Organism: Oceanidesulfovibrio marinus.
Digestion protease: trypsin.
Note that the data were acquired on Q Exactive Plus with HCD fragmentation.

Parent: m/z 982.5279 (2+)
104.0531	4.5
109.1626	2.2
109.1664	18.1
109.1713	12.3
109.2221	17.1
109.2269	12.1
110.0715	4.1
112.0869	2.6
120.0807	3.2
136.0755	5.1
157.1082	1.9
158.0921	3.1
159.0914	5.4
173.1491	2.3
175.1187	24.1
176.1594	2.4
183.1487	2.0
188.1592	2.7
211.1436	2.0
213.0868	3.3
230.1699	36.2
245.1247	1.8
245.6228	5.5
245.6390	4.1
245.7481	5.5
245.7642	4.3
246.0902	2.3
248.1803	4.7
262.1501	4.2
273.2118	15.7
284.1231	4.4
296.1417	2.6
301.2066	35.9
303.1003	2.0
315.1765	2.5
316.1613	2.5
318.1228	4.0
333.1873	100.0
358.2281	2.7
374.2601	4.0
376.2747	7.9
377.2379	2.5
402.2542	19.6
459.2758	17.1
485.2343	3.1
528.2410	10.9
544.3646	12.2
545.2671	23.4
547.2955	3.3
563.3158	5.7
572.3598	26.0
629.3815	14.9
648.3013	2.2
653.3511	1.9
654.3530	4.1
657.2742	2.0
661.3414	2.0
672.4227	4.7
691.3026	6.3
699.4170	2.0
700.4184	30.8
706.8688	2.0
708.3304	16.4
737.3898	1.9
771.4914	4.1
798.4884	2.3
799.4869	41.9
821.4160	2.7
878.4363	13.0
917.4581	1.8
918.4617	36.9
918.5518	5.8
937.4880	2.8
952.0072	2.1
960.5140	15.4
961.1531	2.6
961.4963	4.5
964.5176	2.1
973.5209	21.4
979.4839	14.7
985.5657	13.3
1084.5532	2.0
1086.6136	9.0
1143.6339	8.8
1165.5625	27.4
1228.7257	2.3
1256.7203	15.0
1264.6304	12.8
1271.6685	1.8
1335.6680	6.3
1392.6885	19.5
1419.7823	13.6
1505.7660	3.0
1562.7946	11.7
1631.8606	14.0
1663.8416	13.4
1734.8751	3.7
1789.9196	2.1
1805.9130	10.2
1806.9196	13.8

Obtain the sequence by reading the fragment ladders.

For the precursor at m/z 982.5279 in charge state 2+, the neutral mass is 1963.041 Da.

y ions, from the C-terminus, starting at water plus a proton (19.018):
y1 175.1187: +156.1009 = R
y2 262.1501: +87.0314 = S
y3 333.1873: +71.0372 = A
y5 545.2671: +212.0798 = a gap, perhaps D + P
y6 708.3304: +163.0633 = Y
y7 821.4160: +113.0856 = L/I
y8 878.4363: +57.0203 = G
y9 979.4839: +101.0476 = T
y10 1165.5625: +186.0786 = W
y11 1264.6304: +99.0679 = V
y12 1335.6680: +71.0376 = A
y13 1392.6885: +57.0205 = G
y14 1505.7660: +113.0775 = L/I
y15 1562.7946: +57.0286 = G
y16 1663.8416: +101.0470 = T
Last y ion to MH+: 300.21 = A with the terminal +229.16

b series, read from the N-terminus, beginning at a proton (1.007):
b1 301.2066: +300.1993 = A with the terminal +229.16
b2 402.2542: +101.0476 = T
b3 459.2758: +57.0216 = G
b4 572.3598: +113.0840 = L/I
b5 629.3815: +57.0217 = G
b6 700.4184: +71.0369 = A
b7 799.4869: +99.0685 = V
b8 985.5657: +186.0788 = W
b9 1086.6136: +101.0479 = T
b10 1143.6339: +57.0203 = G
b11 1256.7203: +113.0864 = L/I
b12 1419.7823: +163.0620 = Y
b14 1631.8606: +212.0783 = a gap, perhaps D + P
b16 1789.9196: +158.0590 = a gap, perhaps A + S, or G + T
MH+ - H2O - last b ion: 156.12 = R

So far the sequence reads [TMT6plex]-ATGLGAVWTGLY[gap 212.0783]ASR, with masses in place of the unread parts. L stands for leucine or isoleucine, which have the same mass.

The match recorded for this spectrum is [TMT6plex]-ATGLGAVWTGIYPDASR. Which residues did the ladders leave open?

- PD: calculated 212.080, observed 212.0783
Whole peptide: calculated 1963.037 Da, measured 1963.041.

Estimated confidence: high
What each peak is: 175.1187 is y1 | 262.1501 is y2 | 333.1873 is y3 | 545.2671 is y5 | 708.3304 is y6 | 821.4160 is y7 | 878.4363 is y8 | 979.4839 is y9 | 1165.5625 is y10 | 1264.6304 is y11 | 1335.6680 is y12 | 1392.6885 is y13 | 1505.7660 is y14 | 1562.7946 is y15 | 1663.8416 is y16 | 301.2066 is b1 | 402.2542 is b2 | 459.2758 is b3 | 572.3598 is b4 | 629.3815 is b5 | 700.4184 is b6 | 799.4869 is b7 | 985.5657 is b8 | 1086.6136 is b9 | 1143.6339 is b10 | 1256.7203 is b11 | 1419.7823 is b12 | 1631.8606 is b14 | 1789.9196 is b16 | 157.1082 is y1-H2O | 158.0921 is y1-NH3 | 245.1247 is y2-NH3 | 315.1765 is y3-H2O | 316.1613 is y3-NH3 | 528.2410 is y5-NH3 | 691.3026 is y6-NH3 | 273.2118 is a1 | 374.2601 is a2 | 544.3646 is a4 | 672.4227 is a6 | 771.4914 is a7 | 1228.7257 is a11 | 973.5209 is precursor-H2O++ | 213.0868 is internal PD | 284.1231 is internal PDA | 112.0869 is immonium R-NH3 | 136.0755 is immonium Y | 159.0914 is immonium W | 230.1699 is tag ion